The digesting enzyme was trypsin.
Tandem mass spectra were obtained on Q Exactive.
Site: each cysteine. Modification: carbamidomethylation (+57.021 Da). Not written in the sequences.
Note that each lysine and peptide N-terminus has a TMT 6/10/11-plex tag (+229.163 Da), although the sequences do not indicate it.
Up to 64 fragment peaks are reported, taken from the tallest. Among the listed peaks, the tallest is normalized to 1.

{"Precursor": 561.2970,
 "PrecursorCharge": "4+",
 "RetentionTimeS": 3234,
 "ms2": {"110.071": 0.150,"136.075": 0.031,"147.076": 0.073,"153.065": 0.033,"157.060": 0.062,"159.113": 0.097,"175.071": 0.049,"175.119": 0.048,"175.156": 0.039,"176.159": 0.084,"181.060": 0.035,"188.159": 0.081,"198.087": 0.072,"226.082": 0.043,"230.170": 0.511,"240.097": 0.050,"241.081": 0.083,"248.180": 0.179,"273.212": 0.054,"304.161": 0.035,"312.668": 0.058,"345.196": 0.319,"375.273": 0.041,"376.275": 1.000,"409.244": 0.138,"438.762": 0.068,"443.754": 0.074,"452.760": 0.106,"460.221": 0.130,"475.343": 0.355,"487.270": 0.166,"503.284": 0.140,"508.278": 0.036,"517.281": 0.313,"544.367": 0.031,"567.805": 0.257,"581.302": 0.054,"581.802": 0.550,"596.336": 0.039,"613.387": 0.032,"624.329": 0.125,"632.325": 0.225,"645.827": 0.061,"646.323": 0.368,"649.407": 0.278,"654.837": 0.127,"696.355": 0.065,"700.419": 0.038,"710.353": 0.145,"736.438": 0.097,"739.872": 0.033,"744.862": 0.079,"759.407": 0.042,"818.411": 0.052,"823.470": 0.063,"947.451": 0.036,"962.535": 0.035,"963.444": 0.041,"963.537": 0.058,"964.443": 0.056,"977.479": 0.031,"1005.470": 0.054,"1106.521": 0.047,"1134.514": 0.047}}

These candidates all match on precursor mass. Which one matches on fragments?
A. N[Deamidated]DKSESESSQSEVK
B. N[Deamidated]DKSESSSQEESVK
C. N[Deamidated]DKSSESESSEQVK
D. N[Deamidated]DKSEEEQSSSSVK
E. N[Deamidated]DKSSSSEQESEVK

Answer: D

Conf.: near certain
Identified fragments: 376.275 = y1+, 581.802 = b6++, 230.170 = tag ion, 646.323 = b7++, 475.343 = y2+, 345.196 = b1+, 517.281 = b5++, 649.407 = y4+, 710.353 = b8++, 409.244 = b3++, 460.221 = b2+, 452.760 = b4++, 736.438 = y5+, 744.862 = b9-H2O++, 443.754 = b4-H2O++, 147.076 = internal SS-CO, 823.470 = y6+, 157.060 = internal SS-H2O, 175.071 = internal SS, 508.278 = b5-H2O++, 544.367 = y3-H2O+